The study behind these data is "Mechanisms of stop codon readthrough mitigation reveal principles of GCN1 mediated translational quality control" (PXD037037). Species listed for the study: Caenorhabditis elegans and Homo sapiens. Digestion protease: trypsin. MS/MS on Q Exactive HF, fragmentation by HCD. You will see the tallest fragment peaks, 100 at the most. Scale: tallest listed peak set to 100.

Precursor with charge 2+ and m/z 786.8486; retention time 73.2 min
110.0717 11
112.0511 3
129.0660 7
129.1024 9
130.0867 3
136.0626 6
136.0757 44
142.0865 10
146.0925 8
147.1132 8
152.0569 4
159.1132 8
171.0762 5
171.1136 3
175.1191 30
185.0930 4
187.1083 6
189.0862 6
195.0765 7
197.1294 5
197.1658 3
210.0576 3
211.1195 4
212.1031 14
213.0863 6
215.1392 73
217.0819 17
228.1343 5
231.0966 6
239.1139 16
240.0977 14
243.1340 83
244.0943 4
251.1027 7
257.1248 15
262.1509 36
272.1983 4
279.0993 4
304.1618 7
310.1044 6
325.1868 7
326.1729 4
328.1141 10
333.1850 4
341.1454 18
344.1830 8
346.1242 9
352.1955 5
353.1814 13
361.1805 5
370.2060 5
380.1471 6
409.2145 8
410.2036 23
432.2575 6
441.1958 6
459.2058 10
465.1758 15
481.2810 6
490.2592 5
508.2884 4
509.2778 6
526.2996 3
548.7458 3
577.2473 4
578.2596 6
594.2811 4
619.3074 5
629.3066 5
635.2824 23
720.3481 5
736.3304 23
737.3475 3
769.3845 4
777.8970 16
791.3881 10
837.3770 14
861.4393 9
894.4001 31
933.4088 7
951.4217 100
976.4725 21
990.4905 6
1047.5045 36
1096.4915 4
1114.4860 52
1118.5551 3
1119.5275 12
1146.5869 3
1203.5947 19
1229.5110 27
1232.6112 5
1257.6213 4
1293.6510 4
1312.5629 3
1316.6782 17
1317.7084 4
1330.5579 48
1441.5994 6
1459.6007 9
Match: unidentified
Observed mass: 1571.683 Da